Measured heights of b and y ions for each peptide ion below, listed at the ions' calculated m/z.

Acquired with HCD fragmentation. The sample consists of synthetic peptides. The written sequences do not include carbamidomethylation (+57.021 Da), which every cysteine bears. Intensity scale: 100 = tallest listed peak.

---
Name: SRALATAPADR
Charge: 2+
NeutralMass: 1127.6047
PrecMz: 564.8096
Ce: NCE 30
mzs: [175.119,244.140,630.321,671.383,701.358,885.479,954.500]
intensities: [100,14,14,29,14,29,43]
assignment: ["y1","b2","y6","b7","y7","y9","b10"]

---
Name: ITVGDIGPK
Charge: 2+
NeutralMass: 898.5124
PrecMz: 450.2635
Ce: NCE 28
mzs: [147.113,215.139,244.166,301.187,343.198,393.721,414.271,529.298,586.320,685.388,786.436]
intensities: [2,31,8,15,3,2,23,3,45,100,65]
assignment: ["y1","b2","y2","y3","y7 2+","y8 2+","y4","y5","y6","y7","y8"]

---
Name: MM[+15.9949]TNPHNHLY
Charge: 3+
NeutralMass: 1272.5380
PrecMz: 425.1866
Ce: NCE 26
mzs: [182.081,279.083,295.165,342.167,364.646,380.131,390.693,421.668,432.224,447.714,490.197,494.174,498.238,546.267,546.739,571.756,683.326,780.379,842.328,894.422,979.387,995.469]
intensities: [47,18,28,4,1,3,32,4,4,9,97,7,56,15,15,100,10,37,6,6,6,1]
assignment: ["y1","b2","y2","y5 2+","b6 2+","b3","y6 2+","b7 2+","y3","y7 2+","b8 2+","b4","y8 2+","y4","b9 2+","y9 2+","y5","y6","b7","y7","b8","y8"]

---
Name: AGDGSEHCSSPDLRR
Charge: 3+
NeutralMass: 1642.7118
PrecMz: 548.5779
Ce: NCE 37
mzs: [129.066,175.119,222.656,244.093,301.114,328.696,331.220,372.212,415.728,444.304,495.743,559.331,564.272,628.794,654.248,656.384,672.310,700.820,758.334,786.845,814.278,830.448,901.310,988.343,990.479,1200.422]
intensities: [20,33,100,5,2,7,2,2,10,15,31,2,38,16,4,4,15,56,22,30,2,3,2,2,2,4]
assignment: ["b2","y1","y3 2+","b3","b4","y5 2+","y2","y6 2+","y7 2+","y3","y8 2+","y4","y9 2+","y10 2+","b7","y5","y11 2+","y12 2+","y13 2+","y14 2+","b8","y7","b9","b10","y8","b12"]

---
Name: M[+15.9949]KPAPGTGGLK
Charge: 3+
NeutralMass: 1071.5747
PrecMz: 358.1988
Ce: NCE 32
mzs: [147.113,159.113,187.099,187.624,222.617,238.147,260.197,271.144,276.138,315.184,317.218,350.178,373.190,374.240,444.228,463.277,475.287,532.309,598.302,629.362,700.399,797.452]
intensities: [64,2,2,1,2,6,24,3,27,25,29,1,21,84,68,2,40,100,6,25,2,1]
assignment: ["y1","y3 2+","b3 2+","y4 2+","b4 2+","y5 2+","y2","b5 2+","b2","y7 2+","y3","b7 2+","b3","y4","b4","y10 2+","y5","y6","b6","y7","y8","y9"]

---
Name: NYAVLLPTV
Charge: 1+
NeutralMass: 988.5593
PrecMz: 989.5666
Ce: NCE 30
mzs: [278.114,316.187,349.151,429.271,448.219,561.303,674.387]
intensities: [54,42,91,20,100,46,15]
assignment: ["b2","y3","b3","y4","b4","b5","b6"]

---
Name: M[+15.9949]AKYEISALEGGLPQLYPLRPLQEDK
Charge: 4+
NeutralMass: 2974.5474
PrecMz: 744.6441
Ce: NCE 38
mzs: [147.113,219.080,262.140,347.175,391.182,420.202,455.721,510.238,512.263,519.241,532.963,548.311,576.784,629.843,632.325,639.281,686.385,729.378,750.414,752.365,798.941,839.397,885.479,910.434,998.563,1023.518,1095.616,1112.602,1258.679,1371.763,1596.874]
intensities: [28,9,19,9,9,8,5,11,5,5,7,12,4,8,9,24,8,21,10,19,44,10,9,41,6,5,100,12,44,30,15]
assignment: ["y1","b2","y2","b3","y3","b7 2+","b8 2+","b4","b9 2+","y4","y13 3+","y9 2+","b10 2+","y10 2+","y5","b5","y11 2+","y6","y12 2+","b6","y13 2+","b7","y7","b8","y8","b9","y9","y20 2+","y10","y11","y13"]

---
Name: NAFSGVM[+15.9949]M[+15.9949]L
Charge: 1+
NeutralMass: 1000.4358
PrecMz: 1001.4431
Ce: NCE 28
mzs: [186.087,279.137,333.156,420.188,426.173,477.209,525.241,576.278,582.263,669.295,723.313,816.363,870.348,887.400]
intensities: [3,15,7,3,100,5,11,15,17,33,12,21,6,3]
assignment: ["b2","y2","b3","b4","y3","b5","y4","b6","y5","y6","b7","y7","b8","y8"]

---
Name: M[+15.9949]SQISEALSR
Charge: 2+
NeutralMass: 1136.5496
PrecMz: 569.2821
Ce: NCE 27
mzs: [175.119,235.075,262.151,363.133,375.235,446.272,452.248,476.217,563.249,575.315,662.347,692.292,763.329,775.431,876.413,903.489,990.521]
intensities: [4,23,13,42,9,16,3,18,2,17,100,1,2,57,1,28,12]
assignment: ["y1","b2","y2","b3","y3","y4","y8 2+","b4","b5","y5","y6","b6","b7","y7","b8","y8","y9"]

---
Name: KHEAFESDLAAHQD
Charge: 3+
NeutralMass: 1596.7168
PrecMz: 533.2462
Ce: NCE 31
mzs: [134.045,262.103,266.161,271.122,307.158,327.664,371.680,385.177,395.204,399.162,415.196,466.241,470.199,472.709,529.251,541.237,564.770,600.288,613.309,654.321,742.352,769.348,829.384,856.380,944.411,985.422,1057.495,1199.569]
intensities: [3,14,10,3,9,8,23,1,9,45,12,12,48,47,6,100,4,1,20,35,17,19,5,23,41,3,3,2]
assignment: ["y1","y2","b2","y5 2+","b5 2+","y6 2+","b6 2+","y7 2+","b3","y3","b7 2+","b4","y4","b8 2+","b9 2+","y5","b10 2+","b11 2+","b5","y6","b6","y7","b7","y8","b8","y9","b9","b11"]

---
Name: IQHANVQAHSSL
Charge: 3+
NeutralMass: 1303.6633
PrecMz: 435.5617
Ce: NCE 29
mzs: [110.071,132.102,219.134,242.150,282.648,306.166,332.182,379.209,431.730,443.225,450.246,500.260,514.262,532.268,564.289,587.292,596.297,642.321,663.357,741.389,862.453]
intensities: [41,51,11,17,32,7,23,52,7,32,33,13,74,29,100,38,18,48,25,13,8]
assignment: ["imm. H","y1","y2","b2","b5 2+","y3","b6 2+","b3","b8 2+","y4","b4","b9 2+","y5","y10 2+","b5","b11 2+","y11 2+","y6","b6","y7","b8"]

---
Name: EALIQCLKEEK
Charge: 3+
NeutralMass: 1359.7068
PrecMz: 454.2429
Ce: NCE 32
mzs: [147.113,201.087,276.155,314.171,323.692,403.707,405.198,467.737,524.279,533.293,580.821,616.339,646.377,806.408,934.466,1047.550]
intensities: [33,19,43,2,5,31,24,64,100,43,19,2,36,95,38,5]
assignment: ["y1","b2","y2","b3","y5 2+","y6 2+","y3","y7 2+","y8 2+","y4","y9 2+","y10 2+","y5","y6","y7","y8"]